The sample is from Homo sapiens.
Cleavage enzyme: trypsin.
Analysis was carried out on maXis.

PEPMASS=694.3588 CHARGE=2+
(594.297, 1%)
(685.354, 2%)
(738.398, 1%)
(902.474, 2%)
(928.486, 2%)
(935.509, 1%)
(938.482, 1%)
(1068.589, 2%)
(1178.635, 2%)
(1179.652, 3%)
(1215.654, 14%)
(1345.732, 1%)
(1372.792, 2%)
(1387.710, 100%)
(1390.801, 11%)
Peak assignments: {"1068.589": "y11+", "1215.654": "y12+", "738.398": "y8-NH3+", "938.482": "y10-NH3+", "685.354": "p-H2O++", "1387.710": "p+"}
Possible sequences:
1. GDFLAEGGGVRGPR, 60%
Neutral mass: 1386.703 Da